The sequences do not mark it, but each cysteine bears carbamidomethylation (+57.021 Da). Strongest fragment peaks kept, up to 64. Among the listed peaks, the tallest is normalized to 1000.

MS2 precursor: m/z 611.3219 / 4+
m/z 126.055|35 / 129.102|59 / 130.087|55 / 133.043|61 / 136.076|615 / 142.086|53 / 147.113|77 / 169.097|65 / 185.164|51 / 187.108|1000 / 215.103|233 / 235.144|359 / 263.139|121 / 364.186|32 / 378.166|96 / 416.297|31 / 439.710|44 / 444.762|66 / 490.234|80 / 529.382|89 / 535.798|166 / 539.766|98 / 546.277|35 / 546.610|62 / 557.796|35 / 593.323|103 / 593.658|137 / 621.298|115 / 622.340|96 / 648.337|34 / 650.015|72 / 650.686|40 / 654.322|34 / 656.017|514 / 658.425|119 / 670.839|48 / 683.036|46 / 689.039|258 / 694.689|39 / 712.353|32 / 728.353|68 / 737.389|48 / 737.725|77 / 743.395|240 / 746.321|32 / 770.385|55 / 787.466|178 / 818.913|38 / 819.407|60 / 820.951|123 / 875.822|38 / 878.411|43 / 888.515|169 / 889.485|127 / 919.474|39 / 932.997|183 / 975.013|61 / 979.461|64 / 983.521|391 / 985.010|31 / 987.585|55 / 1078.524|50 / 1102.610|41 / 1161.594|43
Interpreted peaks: y1 at 147.113 | y3 at 416.297 | y4 at 529.382 | y5 at 658.425 | y6 at 787.466 | y7 at 888.515 | y7(2+) at 444.762 | y8 at 987.585 | y9 at 1102.610 | y14(2+) at 820.951 | y15(2+) at 889.485 | y15(3+) at 593.323 | y16(2+) at 932.997 | y16(3+) at 622.340 | y17(2+) at 983.521 | y17(3+) at 656.017 | y18(3+) at 689.039 | y19(3+) at 743.395 | y19(4+) at 557.796 | b2 at 215.103 | b3 at 378.166 | b11(2+) at 621.298 | b12(2+) at 670.839 | b13(2+) at 728.353 | y1-H2O at 129.102 | y1-NH3 at 130.087 | y17-NH3(2+) at 975.013 | b15-H2O(2+) at 819.407 | a2 at 187.108 | int(VY-CO) at 235.144 | int(VY) at 263.139 | int(YVT) at 364.186 | immonium Y at 136.076 | y15(3+)+i at 593.658
Assignment: DVYVTSHGRPEVDVTEELRLK - 0.99
Molecular formula: C106H172N30O36 | Mass error: +1.4 ppm | Cleavages seen: 15 of 20 | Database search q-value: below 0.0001 | Observed mass: 2441.258 Da

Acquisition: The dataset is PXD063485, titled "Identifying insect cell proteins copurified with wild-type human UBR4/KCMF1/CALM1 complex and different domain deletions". Taxonomy: Trichoplusia ni. Conditions of this sample: strain: High Five cells; material: purified recombinant human UBR4/KCMF1/CALM1 complex with copurified insect proteins; extract: HisTrap affinity and size-exclusion purification. The protein sample was treated with trypsin for digestion. Data were collected with HCD fragmentation on Orbitrap Exploris 480.